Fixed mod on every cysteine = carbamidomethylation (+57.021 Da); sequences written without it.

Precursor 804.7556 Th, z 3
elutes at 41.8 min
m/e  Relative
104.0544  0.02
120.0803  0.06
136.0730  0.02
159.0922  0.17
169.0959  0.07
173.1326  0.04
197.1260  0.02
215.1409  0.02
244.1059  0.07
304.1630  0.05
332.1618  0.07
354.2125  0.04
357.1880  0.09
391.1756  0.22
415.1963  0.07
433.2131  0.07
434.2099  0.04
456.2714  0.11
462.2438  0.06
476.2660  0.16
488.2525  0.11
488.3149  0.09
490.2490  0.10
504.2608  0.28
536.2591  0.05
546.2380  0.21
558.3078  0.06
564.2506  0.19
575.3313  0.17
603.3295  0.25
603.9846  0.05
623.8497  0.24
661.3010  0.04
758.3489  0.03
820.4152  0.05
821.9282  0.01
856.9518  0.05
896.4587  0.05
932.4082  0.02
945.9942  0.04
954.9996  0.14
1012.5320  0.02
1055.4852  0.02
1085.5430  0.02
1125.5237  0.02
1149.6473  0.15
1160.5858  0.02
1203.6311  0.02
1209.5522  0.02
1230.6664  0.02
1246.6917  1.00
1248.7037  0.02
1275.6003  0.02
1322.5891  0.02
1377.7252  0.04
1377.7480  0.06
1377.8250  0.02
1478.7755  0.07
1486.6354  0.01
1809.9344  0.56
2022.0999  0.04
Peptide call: FGWIVPAYTMPPDAQHITVLR
Est. probability: 90%
Mods: none; Matched intensity: 72%; Bonds covered: 9 of 20; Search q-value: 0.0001; Neutral mass: 2411.245 Da
Peaks accounted for:
| m/z | ion |
|---|---|
| 104.0544 | imm(M) |
| 120.0803 | imm(F) |
| 136.0730 | imm(Y) |
| 159.0922 | imm(W) |
| 169.0959 | internal PA |
| 215.1409 | internal IT |
| 244.1059 | internal GW |
| 332.1618 | internal PAY |
| 391.1756 | b3 |
| 476.2660 | a4 |
| 488.3149 | y4 |
| 504.2608 | b4 |
| 564.2506 | internal PAYTM |
| 575.3313 | y10²⁺ |
| 603.3295 | b5 |
| 623.8497 | y11²⁺ |
| 661.3010 | internal PAYTMP |
| 856.9518 | y15²⁺ |
| 896.4587 | y16-H2O²⁺ |
| 945.9942 | y17-H2O²⁺ |
| 954.9996 | y17²⁺ |
| 1149.6473 | y10 |
| 1246.6917 | y11 |
| 1377.7252 | y12 |
| 1478.7755 | y13 |
| 1809.9344 | y16 |
| 2022.0999 | y18 |

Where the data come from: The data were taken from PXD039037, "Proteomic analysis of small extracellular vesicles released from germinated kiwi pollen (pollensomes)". Material from Actinidia chinensis was analysed. Sample details: material: extracellular vesicles from pollen; treatment: germinated pollen; medium: germination medium (10% sucrose, boric acid, calcium nitrate). Protease for the digest: trypsin. Instrument for these spectra: TripleTOF 6600.